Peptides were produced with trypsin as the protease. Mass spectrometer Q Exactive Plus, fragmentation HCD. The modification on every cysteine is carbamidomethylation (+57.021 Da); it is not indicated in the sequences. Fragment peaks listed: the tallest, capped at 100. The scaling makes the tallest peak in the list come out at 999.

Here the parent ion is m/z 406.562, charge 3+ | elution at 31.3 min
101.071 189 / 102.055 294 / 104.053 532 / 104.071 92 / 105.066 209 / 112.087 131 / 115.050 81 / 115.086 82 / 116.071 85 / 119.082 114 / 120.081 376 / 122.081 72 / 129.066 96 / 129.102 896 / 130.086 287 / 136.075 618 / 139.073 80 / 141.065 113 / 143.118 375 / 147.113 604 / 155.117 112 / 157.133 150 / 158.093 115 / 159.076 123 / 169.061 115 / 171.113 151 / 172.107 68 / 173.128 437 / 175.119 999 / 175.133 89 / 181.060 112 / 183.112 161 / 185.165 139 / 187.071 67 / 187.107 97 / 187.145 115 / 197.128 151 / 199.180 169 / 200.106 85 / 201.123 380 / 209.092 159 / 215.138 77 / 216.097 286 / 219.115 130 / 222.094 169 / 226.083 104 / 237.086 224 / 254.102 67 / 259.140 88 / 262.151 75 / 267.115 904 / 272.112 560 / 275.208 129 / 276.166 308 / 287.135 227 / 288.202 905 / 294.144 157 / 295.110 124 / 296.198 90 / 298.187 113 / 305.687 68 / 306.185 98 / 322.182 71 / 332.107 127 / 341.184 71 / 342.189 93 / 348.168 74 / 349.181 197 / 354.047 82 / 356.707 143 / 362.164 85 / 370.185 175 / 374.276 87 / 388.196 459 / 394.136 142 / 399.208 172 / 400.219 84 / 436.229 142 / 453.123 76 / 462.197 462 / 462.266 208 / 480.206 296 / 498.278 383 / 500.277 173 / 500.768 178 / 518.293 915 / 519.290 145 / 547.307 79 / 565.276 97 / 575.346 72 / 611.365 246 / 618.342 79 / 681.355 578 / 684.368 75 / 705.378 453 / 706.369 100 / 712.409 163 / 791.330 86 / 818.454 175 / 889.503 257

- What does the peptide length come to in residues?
  11 residues long.

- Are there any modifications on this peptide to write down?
  No, none to report.

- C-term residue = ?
  K, that is, lysine.

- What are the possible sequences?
  LSQAISDEVKK
Certainty: 99%

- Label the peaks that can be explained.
  101.071 → Q immonium
102.055 → E immonium
129.102 → y1-H2O
130.086 → y1-NH3
147.113 → y1
173.128 → a2
183.112 → b2-H2O
201.123 → b2
275.208 → y2
374.276 → y3
400.219 → b4
500.277 → y9-H2O++
500.768 → y9-NH3++
618.342 → y5
705.378 → y6
818.454 → y7
889.503 → y8

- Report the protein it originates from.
  Nucleoporin Nup188 N-terminal subdomain III domain-containing protein (Mp_1g18700, A0AAF6ARN0), residues 189 to 199 (not unique: other genes encoding it, 1).